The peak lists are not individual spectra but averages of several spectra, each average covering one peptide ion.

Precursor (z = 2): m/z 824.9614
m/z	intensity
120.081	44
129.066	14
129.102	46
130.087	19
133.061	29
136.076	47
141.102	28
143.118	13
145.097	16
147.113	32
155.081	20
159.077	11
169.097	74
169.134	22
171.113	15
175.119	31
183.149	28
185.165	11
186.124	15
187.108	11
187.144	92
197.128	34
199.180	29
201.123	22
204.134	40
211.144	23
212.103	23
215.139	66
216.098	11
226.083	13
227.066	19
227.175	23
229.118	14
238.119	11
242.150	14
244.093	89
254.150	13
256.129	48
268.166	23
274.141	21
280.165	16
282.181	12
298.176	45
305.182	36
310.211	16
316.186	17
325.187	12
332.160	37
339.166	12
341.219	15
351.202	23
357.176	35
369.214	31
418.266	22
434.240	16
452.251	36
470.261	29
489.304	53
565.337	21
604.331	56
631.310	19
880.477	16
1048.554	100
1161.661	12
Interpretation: TLTATLPAYLN(+0.98)ALTGK (confidence 0.99)
Molecular formula: C75H125N17O24; Theoretical neutral mass: 1647.9083 Da; Matched intensity: 57%; Bond coverage: 10 of 15; Protein: Protein translocase subunit SecA (secA, P10408); Residues: 109-124; Residues whose order the peaks leave open: T1-L2, A4-T5, L6-A8, Y9-L10
Fragment matches:
ion	m/z
y1-H2O	129.102
y1-NH3	130.087
imm(Y)	136.076
int(PA-CO)	141.102
y1	147.113
int(TG)	159.077
int(PA)	169.097
int(LP-CO)	183.149
y2-H2O	186.124
y2-NH3	187.108
a2	187.144
b2-H2O	197.128
int(LN(+0.98)-CO)	201.123
y2	204.134
int(LP)	211.144
b2	215.139
int(LN(+0.98))	229.118
int(TAT-H2O)	256.129
int(TAT)	274.141
int(LPA)	282.181
b3-H2O	298.176
y3	305.182
b3	316.186
int(PAY)	332.160
b4-H2O	369.214
y4	418.266
b5-H2O	470.261
y5	489.304
y6	604.331
int(PAYLN(+0.98)A)	631.310
y8	880.477
y11	1161.661

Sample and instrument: The sample was sourced from Escherichia coli. The technique used to fragment the peptides was HCD.